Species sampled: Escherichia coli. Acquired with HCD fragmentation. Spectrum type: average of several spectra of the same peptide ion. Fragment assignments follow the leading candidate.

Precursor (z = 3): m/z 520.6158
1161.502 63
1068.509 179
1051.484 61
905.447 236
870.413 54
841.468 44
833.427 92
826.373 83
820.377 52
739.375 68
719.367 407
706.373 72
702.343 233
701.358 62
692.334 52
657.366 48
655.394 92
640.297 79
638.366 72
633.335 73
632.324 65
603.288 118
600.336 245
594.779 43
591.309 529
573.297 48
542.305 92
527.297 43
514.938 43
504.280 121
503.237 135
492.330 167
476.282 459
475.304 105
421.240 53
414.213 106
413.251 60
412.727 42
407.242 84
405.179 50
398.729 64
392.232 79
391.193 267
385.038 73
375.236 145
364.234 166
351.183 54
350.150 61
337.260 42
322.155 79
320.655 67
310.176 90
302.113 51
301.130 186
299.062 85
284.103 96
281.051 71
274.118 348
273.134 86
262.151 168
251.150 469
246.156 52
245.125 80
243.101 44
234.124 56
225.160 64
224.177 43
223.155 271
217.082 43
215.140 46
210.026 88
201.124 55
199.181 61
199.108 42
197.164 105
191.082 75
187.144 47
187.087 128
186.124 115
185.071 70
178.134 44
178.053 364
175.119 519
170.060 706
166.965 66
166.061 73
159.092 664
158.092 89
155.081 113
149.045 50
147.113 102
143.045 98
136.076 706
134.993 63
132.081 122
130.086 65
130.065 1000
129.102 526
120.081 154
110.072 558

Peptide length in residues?
It contains 12 residues.

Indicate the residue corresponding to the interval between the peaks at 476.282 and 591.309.
For a gap of 115.027, the match is aspartate (D), with residue mass 115.027.

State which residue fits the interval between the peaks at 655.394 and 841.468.
With a residue mass of 186.079, tryptophan (W) matches the gap of 186.074.

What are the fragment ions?
136.08 imm Y, 159.09 imm W, 110.07 imm H, 591.31 y(5), 175.12 y(1), 251.15 int. IH, 476.28 y(4), 719.37 y(6), 223.16 int. IH-CO, 905.45 y(7), 702.34 y(6)-NH3, 301.13 int. HY, 1068.51 y(8), 262.15 y(2), 492.33 b(4), 364.23 int. LIH, 375.24 y(3), 603.29 y(9)++, 414.21 int. IHY, 475.30 b(4)-NH3, 655.39 b(5), 158.09 y(1)-NH3, 273.13 int. HY-CO, 245.13 y(2)-NH3, 322.16 int. YW-CO, 638.37 b(5)-NH3, 225.16 b(2)-NH3, 701.36 y(6)-H2O, 1051.48 y(8)-NH3, 350.15 int. YW, 201.12 int. LS, 351.18 y(6)-H2O++, 421.24 b(6)++, 573.30 y(5)-H2O, 187.14 int. TL-CO, 215.14 int. TL, 841.47 b(6), 527.30 int. LIHY, 594.78 y(9)-NH3++, 217.08 int. DT, 224.18 b(2)-H2O, 514.94 p-NH3+++, 337.26 b(3)-H2O, 412.73 b(6)-NH3++

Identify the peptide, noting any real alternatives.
{"KLIHYWQDTLSR": "99%"}

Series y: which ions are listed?
y1, y2, y3, y4, y5, y6, y7, y8 and y9.

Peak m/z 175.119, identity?
At m/z 175.119: y(1), corresponding to the last residue (R), charge 1+.

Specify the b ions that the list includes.
b4, b5 and b6.

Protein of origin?
CsgBAC operon transcriptional regulatory protein (csgD, P52106), residues 66 to 77.